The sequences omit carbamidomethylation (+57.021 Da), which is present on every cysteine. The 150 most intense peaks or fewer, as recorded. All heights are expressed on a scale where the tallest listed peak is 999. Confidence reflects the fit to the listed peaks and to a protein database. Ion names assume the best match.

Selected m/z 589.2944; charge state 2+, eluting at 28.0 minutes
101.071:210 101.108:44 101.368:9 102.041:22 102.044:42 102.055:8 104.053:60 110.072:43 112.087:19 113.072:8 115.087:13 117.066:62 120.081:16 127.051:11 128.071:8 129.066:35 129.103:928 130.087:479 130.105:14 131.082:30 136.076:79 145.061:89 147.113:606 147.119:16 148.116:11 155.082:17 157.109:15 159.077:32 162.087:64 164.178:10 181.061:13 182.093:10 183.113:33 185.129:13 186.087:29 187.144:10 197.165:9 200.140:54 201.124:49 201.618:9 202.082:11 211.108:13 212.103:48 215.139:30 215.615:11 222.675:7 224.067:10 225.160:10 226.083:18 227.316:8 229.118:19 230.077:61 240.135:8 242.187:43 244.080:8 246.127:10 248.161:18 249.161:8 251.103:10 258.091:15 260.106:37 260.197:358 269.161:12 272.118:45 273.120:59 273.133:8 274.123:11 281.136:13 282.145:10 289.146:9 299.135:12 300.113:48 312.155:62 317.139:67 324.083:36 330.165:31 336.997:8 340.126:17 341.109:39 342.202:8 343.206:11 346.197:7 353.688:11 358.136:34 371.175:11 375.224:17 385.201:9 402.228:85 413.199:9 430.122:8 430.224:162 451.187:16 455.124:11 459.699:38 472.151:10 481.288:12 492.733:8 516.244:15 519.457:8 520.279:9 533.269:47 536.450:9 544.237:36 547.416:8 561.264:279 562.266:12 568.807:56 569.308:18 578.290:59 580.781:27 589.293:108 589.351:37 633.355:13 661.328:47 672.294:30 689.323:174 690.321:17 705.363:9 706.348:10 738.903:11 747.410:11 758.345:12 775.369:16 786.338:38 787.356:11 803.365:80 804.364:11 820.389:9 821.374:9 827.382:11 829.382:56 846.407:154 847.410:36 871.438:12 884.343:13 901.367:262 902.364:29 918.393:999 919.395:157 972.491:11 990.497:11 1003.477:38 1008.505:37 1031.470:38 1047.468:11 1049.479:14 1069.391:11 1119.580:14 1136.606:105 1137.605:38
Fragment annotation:
m/z 147.11: y1 +K
m/z 260.20: y2 +L
m/z 375.22: y3 +D
m/z 317.14: b2 +RC
m/z 430.22: b3 +L
m/z 561.26: b4 +M
m/z 281.14: b4 2+
m/z 689.32: b5 +Q
m/z 803.37: b6 +N
m/z 918.39: b7 +D
m/z 459.70: b7 2+
m/z 1031.47: b8 +L
m/z 516.24: b8 2+
m/z 129.10: y1-H2O
m/z 130.09: y1-NH3
m/z 242.19: y2-H2O
m/z 1003.48: y8-H2O
m/z 300.11: b2-NH3
m/z 413.20: b3-NH3
m/z 544.24: b4-NH3
m/z 672.29: b5-NH3
m/z 786.34: b6-NH3
m/z 901.37: b7-NH3
m/z 451.19: b7-NH3 2+
m/z 289.15: a2
m/z 402.23: a3
m/z 533.27: a4
m/z 661.33: a5
m/z 775.37: a6
m/z 580.78: p-NH3 2+
m/z 589.29: p 2+
m/z 201.12: internal DL-CO
m/z 202.08: internal ND-CO
m/z 229.12: internal DL
m/z 230.08: internal ND
m/z 246.13: internal CL-CO
m/z 260.11: internal MQ
m/z 274.12: internal CL
m/z 358.14: internal QND
m/z 101.07: Imm-Q
m/z 101.11: Imm-K
m/z 104.05: Imm-M
m/z 112.09: Imm-R-NH3
m/z 130.11: y1-H2O isotope
m/z 148.12: y1 isotope
m/z 562.27: b4 isotope
m/z 690.32: b5 isotope
m/z 804.36: b6 isotope
m/z 902.36: b7-NH3 isotope
m/z 919.40: b7 isotope
Peptide call: RCLMQNDLK (confident)
Modifications: only the fixed ones; Error: -0.1 ppm; Intensity explained: 72%; Bonds covered: 7 of 8; Organism: Mus musculus; Neutral mass: 1176.574 Da; Residues whose order the peaks leave open: R1-C2

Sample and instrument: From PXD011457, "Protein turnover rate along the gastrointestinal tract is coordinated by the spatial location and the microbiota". The origin of the sample is Mus musculus. Sample details: fraction: SAX fraction pH 11. The digestion used trypsin. Precursor fragmentation: HCD.